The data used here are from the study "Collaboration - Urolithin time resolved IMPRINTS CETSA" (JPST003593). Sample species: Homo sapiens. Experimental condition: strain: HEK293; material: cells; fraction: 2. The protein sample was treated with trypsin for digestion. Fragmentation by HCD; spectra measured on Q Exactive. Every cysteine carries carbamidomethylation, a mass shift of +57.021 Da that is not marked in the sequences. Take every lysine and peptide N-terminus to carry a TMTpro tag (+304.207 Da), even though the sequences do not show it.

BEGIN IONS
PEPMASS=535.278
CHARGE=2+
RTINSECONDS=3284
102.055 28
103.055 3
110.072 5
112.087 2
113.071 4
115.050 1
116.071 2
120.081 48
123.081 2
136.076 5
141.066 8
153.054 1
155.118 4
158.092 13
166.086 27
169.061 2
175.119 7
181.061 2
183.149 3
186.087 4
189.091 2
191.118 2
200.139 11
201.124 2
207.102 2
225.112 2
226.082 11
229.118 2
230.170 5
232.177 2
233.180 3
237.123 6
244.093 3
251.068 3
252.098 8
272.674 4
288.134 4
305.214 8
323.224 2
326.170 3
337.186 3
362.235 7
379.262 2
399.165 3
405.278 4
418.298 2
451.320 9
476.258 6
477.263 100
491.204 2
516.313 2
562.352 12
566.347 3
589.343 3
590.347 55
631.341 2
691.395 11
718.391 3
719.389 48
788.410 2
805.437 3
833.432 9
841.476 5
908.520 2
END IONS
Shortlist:
1. GDLENAF (98%)
Mods: only the fixed ones | Calculated mass: 1068.5412 Da | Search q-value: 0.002 | Observed mass: 1068.541 Da | Peptide ends: one end was not made by the enzyme | Residues whose order the peaks leave open: none
Identified fragments:
477.263	b2
590.347	b3
120.081	imm(F)
719.389	b4
102.055	imm(E)
166.086	y1
158.092	int NA-CO
562.352	a3
226.082	int EN-H2O
691.395	a4
833.432	b5
305.214	tag ion
362.235	b1
237.123	y2
186.087	int NA
805.437	a5
244.093	int EN
201.124	int DL-CO
229.118	int DL